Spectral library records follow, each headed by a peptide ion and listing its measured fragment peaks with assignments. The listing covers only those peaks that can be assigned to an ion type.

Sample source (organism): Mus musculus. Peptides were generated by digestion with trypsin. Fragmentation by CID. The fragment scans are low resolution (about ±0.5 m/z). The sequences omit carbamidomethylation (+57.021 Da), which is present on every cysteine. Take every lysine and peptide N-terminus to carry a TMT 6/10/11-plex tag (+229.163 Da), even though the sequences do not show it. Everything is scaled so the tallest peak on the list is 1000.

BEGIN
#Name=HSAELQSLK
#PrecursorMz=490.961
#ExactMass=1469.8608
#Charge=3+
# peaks
376.26=452 y1
377.10=61 y1 isotope
384.13=173 b5++
448.32=795 b6++
484.96=1000 precursor-H2O+++
525.13=42 b3
539.40=478 b8-H2O++
548.35=172 b8++
576.21=321 y3
577.07=66 y3 isotope
654.27=37 b4
767.28=92 b5
768.38=31 b5 isotope
END
Reliability: 0.95